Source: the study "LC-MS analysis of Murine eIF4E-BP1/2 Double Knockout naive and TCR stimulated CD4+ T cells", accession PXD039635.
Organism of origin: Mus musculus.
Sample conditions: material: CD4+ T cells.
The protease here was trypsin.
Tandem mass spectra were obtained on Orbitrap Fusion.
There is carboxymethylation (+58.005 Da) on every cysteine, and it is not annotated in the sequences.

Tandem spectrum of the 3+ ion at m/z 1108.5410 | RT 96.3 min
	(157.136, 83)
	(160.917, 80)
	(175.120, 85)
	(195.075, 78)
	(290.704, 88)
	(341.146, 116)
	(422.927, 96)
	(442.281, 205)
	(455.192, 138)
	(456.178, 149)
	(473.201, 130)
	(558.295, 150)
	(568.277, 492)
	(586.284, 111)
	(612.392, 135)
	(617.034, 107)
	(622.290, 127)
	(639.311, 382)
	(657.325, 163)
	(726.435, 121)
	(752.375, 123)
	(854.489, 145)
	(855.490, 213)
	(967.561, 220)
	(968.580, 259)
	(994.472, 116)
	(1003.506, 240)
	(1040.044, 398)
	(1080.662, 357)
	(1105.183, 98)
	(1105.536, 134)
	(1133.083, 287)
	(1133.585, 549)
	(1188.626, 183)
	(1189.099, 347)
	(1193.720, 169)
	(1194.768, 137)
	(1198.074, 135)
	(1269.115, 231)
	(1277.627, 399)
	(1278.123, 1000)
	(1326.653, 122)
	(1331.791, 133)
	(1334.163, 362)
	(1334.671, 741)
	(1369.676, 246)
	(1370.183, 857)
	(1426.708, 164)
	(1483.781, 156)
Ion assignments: y1 (175.120), b4-H2O (341.146), y4 (442.281), b5-H2O (455.192), b5-NH3 (456.178), b5 (473.201), a6 (558.295), b6-H2O (568.277), b6 (586.284), y6 (612.392), b7-H2O (639.311), b7 (657.325), y7 (726.435), y8 (854.489), y9 (967.561), y19²⁺ (1040.044), y10 (1080.662), y20²⁺ (1133.083), y20²⁺+i (1133.585), y22-NH3²⁺ (1269.115), y22²⁺ (1277.627), y22²⁺+i (1278.123), y23²⁺ (1334.163), y23²⁺+i (1334.671), y24²⁺ (1369.676)
Shortlist:
  ETGANLAICQWGFDDEANHLLLQNGLPAVR (90%)
PTMs: only the fixed ones
Calculated mass: 3322.6041 Da
Cleavages seen: 13 of 29
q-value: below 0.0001
From protein: T-complex protein 1 subunit epsilon (Cct5, P80316)
Location: 294-323
Taxon: Mus musculus